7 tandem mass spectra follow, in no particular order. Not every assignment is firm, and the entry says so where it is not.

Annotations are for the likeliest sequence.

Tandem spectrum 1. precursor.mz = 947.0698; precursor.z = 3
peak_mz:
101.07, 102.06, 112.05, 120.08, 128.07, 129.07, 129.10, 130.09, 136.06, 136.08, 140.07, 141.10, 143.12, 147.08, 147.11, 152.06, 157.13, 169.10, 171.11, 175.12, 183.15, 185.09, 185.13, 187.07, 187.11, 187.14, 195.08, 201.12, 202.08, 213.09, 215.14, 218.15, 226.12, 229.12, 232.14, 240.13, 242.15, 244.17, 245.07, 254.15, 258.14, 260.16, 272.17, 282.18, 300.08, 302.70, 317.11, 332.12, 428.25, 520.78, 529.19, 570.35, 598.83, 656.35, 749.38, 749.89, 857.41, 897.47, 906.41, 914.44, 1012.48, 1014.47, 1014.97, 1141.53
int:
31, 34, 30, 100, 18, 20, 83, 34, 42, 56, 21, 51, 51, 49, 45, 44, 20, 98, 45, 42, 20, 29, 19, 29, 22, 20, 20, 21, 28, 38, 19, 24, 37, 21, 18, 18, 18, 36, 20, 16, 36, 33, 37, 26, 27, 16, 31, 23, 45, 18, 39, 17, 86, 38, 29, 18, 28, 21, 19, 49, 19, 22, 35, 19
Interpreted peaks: imm(Q) = 101.07; imm(E) = 102.06; y2-H2O+ = 129.07; y2+ = 147.08; y3-H2O+ = 242.15; y3+ = 260.16; y5+ = 428.25; b10+ = 897.47; b11+ = 1012.48; b12+ = 1141.53
Potential peptides:
1. GQGGGRAEAIDEVET[Phospho]LESDDDGEPALGA via the M+1 peak (30%)
2. GQGGGRAEAIDEVETLES[Phospho]DDDGEPALGA via the M+1 peak (25%)
The doubt is over which residue is modified.

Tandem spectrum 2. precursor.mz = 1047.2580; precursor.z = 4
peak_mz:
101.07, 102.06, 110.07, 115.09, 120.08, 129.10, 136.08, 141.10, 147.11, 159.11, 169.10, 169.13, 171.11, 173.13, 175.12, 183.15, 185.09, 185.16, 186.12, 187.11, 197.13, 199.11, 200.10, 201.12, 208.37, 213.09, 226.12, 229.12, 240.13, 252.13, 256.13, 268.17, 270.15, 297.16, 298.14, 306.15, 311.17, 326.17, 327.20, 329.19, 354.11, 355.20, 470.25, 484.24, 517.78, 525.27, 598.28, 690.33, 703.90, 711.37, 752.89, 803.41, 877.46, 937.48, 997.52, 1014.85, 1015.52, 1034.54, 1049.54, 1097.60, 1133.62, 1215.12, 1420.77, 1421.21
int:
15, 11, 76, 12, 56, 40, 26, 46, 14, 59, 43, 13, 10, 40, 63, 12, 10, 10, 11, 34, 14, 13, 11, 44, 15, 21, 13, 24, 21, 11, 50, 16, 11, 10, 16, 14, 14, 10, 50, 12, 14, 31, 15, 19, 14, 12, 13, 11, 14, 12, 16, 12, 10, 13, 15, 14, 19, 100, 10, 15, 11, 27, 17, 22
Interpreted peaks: imm(Q) = 101.07; imm(E) = 102.06; imm(H) = 110.07; imm(F) = 120.08; imm(Y) = 136.08; a2+ = 159.11; b2-H2O+ = 169.10; int(VP-CO) = 169.13; int(TP-CO) = 171.11; y1+ = 175.12; b2+ = 187.11; int(VP) = 197.13; int(TP) = 199.11; int(QA) = 200.10; int(VE-CO) = 201.12; int(PQ) = 226.12; int(VE) = 229.12; int(AAP) = 240.13; int(TPA-H2O) = 252.13; b3-H3PO4+ = 256.13; int(TPA) = 270.15; int(PAH) = 306.15; int(AAAP) = 311.17; b3+ = 354.11; b4-H3PO4+ = 355.20; y4+ = 470.25; b5-H3PO4+ = 484.24; y9++ = 517.78; b6-H3PO4+ = 598.28; b7-H3PO4+ = 711.37; y8+ = 937.48; y9+ = 1034.54; y10+ = 1133.62; y21++ = 1215.12
Potential peptides:
1. SVS[Phospho]VENIETPAHPTAAAPPAYQQAFHQQVPPQLESHAR via the M+2 peak (55%)
2. S[Phospho]VSVENIETPAHPTAAAPPAYQQAFHQQVPPQLESHAR via the M+2 peak (25%)
3. SVSVENIET[Phospho]PAHPTAAAPPAYQQAFHQQVPPQLESHAR via the M+2 peak (5%)
The doubt is over which residue is modified.
Organism: Neurospora crassa

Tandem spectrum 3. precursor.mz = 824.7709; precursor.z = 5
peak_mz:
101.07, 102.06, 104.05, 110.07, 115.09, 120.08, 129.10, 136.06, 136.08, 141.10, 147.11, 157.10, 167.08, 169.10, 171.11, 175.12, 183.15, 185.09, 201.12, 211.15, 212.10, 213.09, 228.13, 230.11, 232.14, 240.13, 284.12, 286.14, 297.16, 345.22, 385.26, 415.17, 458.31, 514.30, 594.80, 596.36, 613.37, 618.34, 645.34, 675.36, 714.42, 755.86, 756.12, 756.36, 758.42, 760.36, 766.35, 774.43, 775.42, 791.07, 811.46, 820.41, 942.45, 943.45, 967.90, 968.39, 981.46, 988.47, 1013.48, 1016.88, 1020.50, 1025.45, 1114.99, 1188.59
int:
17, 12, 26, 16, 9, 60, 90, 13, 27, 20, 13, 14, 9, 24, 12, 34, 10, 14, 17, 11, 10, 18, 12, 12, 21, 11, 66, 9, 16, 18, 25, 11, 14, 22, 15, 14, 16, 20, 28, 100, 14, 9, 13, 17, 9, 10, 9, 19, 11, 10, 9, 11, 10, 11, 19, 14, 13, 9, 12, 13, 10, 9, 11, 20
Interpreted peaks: imm(Q) = 101.07; imm(E) = 102.06; imm(M) = 104.05; imm(H) = 110.07; y1+ = 175.12; int(AAS-H2O) = 212.10; int(AAS) = 230.11; y2+ = 232.14; int(PAD) = 284.12; y3+ = 345.22; int(PADM) = 415.17; y4+ = 458.31; y11++ = 594.80; y5+ = 618.34; y6+ = 675.36; y7+ = 774.43; b19-H3PO4++ = 967.90; b19++ = 1016.88; y9+ = 1020.50; y11+ = 1188.59
Potential peptides:
1. S[Phospho]DSDAASRGPPTHDENGEEIQTQNISIPADMVGC[Carbamidomethyl]IIGR via the M+2 peak (40%)
2. SDS[Phospho]DAASRGPPTHDENGEEIQTQNISIPADMVGC[Carbamidomethyl]IIGR via the M+2 peak (15%)
3. SDSDAAS[Phospho]RGPPTHDENGEEIQTQNISIPADMVGC[Carbamidomethyl]IIGR via the M+2 peak (10%)
4. SDSDAASRGPPT[Phospho]HDENGEEIQTQNISIPADMVGC[Carbamidomethyl]IIGR via the M+2 peak (10%)
The doubt is over which residue is modified.

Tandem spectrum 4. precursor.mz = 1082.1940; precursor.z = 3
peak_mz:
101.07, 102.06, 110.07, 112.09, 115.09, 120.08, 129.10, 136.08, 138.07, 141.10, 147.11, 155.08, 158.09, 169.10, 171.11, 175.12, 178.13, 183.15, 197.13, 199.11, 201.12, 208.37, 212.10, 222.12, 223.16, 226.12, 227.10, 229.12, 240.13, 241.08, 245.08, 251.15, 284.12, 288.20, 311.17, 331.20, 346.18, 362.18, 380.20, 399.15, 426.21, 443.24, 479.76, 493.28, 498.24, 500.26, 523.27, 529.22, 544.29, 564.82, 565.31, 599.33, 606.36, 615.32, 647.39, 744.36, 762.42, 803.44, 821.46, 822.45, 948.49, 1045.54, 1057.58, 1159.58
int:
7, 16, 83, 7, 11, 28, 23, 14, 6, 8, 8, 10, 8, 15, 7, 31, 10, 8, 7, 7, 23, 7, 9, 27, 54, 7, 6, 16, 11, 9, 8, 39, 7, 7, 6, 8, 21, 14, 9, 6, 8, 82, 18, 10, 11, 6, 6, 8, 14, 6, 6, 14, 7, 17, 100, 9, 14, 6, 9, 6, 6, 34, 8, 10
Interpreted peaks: imm(Q) = 101.07; imm(E) = 102.06; imm(H) = 110.07; imm(R-NH3) = 112.09; imm(F) = 120.08; imm(Y) = 136.08; int(PA-CO) = 141.10; y1-NH3+ = 158.09; int(PA) = 169.10; int(VA) = 171.11; y1+ = 175.12; int(PT) = 199.11; int(LS) = 201.12; int(NP) = 212.10; a2+ = 223.16; int(DL) = 229.12; b2+ = 251.15; int(PAD) = 284.12; y2+ = 288.20; b3-H2O+ = 362.18; b3+ = 380.20; int(PADD) = 399.15; b8++ = 479.76; b4+ = 493.28; y9++ = 523.27; b10++ = 564.82; b11-H3PO4++ = 599.33; b5+ = 606.36; y5+ = 647.39; y6+ = 762.42; b7-H2O+ = 803.44; b7+ = 821.46; y8+ = 948.49; y9+ = 1045.54; b9+ = 1057.58; y10+ = 1159.58
Potential peptides:
1. HIELLSQHVAS[Phospho]FPTSGADLNPADDPYVLR via the M+2 peak (95%)
Molecular formula: C141H217N38O48P
Calculated monoisotopic mass: 3241.5445 Da
Intensity explained: 65%
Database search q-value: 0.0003
Organism: Neurospora crassa
Stretches of unproven order: H1-I2, S6-Q7, S11-L19, A22-D23, P25-V27

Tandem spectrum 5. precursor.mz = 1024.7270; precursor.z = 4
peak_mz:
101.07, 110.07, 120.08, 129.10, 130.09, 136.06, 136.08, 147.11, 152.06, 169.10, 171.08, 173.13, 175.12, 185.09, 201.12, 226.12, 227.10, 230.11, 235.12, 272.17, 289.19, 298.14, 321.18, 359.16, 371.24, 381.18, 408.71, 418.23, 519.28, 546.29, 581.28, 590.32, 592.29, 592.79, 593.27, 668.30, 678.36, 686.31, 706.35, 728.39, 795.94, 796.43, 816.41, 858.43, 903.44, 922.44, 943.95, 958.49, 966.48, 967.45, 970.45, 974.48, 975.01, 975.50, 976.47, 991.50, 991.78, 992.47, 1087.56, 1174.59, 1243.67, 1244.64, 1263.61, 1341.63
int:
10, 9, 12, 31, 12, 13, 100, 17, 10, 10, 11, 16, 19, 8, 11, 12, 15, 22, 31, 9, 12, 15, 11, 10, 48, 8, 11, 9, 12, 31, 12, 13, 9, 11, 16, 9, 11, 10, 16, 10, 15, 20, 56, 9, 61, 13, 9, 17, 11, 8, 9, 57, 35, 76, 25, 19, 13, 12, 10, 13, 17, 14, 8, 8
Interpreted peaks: imm(Q) = 101.07; y1-H2O+ = 129.10; y1-NH3+ = 130.09; imm(Y) = 136.08; y1+ = 147.11; y2-NH3+ = 201.12; y3+ = 289.19; int(PEA) = 298.14; b3+ = 371.24; y8++ = 408.71; y4+ = 418.23; y5+ = 519.28; y6+ = 590.32; y8+ = 816.41; y9+ = 903.44; y10+ = 974.48; y11+ = 1087.56; y12+ = 1174.59
Potential peptides:
1. TLRPGS[Phospho]KTSISSGS[Phospho]IAQASTYSGSTAYTSIASPEATEAAK via the M+1 peak (10%)
2. TLRPGS[Phospho]KTSIS[Phospho]SGSIAQASTYSGSTAYTSIASPEATEAAK via the M+1 peak (10%)
3. TLRPGS[Phospho]KTSISSGSIAQAS[Phospho]TYSGSTAYTSIASPEATEAAK via the M+1 peak (10%)
4. TLRPGS[Phospho]KTSISS[Phospho]GSIAQASTYSGSTAYTSIASPEATEAAK via the M+1 peak (5%)
The doubt is over which residue is modified.

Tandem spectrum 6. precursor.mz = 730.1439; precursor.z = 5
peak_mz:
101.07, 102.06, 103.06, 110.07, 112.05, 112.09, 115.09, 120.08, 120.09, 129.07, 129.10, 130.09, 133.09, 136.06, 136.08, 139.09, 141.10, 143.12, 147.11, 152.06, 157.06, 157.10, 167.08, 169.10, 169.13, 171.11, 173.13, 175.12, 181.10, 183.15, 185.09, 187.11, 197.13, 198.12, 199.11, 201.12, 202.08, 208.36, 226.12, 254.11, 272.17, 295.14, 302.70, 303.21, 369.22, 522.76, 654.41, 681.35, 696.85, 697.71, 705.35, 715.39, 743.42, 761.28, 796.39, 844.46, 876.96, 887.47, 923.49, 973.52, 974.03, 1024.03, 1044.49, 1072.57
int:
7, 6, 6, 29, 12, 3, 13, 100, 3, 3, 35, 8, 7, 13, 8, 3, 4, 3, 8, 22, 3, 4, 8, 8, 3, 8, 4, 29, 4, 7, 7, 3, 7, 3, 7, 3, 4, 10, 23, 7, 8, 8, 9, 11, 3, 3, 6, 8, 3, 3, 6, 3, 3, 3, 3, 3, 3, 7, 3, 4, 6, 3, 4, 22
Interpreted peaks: imm(Q) = 101.07; imm(H) = 110.07; imm(R-NH3) = 112.09; imm(F) = 120.08; y1+ = 175.12; y2+ = 303.21; y5+ = 654.41; y19+++ = 715.39; y12++ = 743.42; b9-H2O+ = 761.28; y15++ = 887.47; y17++ = 973.52; y17++ iso1 = 974.03; y18++ = 1024.03; y19++ = 1072.57
Potential peptides:
1. GNSMSSGSAFPSS[Phospho]PQPTTASNSPFHHTLVHTIKR via the M+1 peak (25%)
2. GNSMSSGSAFPS[Phospho]SPQPTTASNSPFHHTLVHTIKR via the M+1 peak (5%)
3. GNSMS[Phospho]SGSAFPSSPQPTTASNSPFHHTLVHTIKR via the M+1 peak (5%)
4. GNSMSSGS[Phospho]AFPSSPQPTTASNSPFHHTLVHTIKR via the M+1 peak (5%)
The doubt is over which residue is modified.

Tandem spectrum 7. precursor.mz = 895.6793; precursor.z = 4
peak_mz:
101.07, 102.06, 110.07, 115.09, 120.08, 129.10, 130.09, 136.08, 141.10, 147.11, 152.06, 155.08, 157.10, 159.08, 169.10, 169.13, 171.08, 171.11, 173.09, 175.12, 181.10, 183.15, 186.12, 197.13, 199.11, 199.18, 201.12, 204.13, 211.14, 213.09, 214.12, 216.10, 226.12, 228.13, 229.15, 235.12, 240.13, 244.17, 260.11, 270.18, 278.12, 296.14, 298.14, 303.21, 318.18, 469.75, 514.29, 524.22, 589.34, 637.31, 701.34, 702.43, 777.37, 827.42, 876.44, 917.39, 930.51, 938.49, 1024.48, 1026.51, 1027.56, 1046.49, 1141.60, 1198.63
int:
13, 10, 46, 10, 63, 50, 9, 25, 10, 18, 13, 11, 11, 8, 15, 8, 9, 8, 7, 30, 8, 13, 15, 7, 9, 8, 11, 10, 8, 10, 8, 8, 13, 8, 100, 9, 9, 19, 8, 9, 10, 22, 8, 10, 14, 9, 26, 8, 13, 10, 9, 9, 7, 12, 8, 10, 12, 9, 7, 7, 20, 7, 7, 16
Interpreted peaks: imm(H) = 110.07; y1-H2O+ = 129.10; y1-NH3+ = 130.09; y1+ = 147.11; b2+ = 159.08; y2-H2O+ = 186.12; y2+ = 204.13; int(TGG) = 216.10; int(GGL) = 228.13; b3-H2O+ = 278.12; b3+ = 296.14; y3+ = 318.18; y10++ = 514.29; y6+ = 589.34; b8+ = 827.42; b18-H2O++ = 917.39; y9+ = 930.51; y10+ = 1027.56; y12+ = 1141.60; y13+ = 1198.63
Potential peptides:
1. ASHPSLPHPPM[Oxidation]S[Phospho]PSSSSAISTGGLGGGPPMLSALNGK via the M+2 peak (40%)
2. ASHPSLPHPPM[Oxidation]SPSSSSAIS[Phospho]TGGLGGGPPMLSALNGK via the M+2 peak (15%)
3. ASHPSLPHPPM[Oxidation]SPSSSS[Phospho]AISTGGLGGGPPMLSALNGK via the M+2 peak (10%)
4. ASHPSLPHPPM[Oxidation]SPSSS[Phospho]SAISTGGLGGGPPMLSALNGK via the M+2 peak (10%)
The doubt is over which residue is modified.

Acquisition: In terms of species, the sample is from Neurospora crassa. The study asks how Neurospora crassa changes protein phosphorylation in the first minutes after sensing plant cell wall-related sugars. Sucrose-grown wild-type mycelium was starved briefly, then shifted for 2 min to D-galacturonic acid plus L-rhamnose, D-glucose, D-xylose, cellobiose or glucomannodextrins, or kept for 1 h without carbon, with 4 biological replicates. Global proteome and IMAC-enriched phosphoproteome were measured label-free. Digestion of the proteins employed trypsin. MS used: Q Exactive.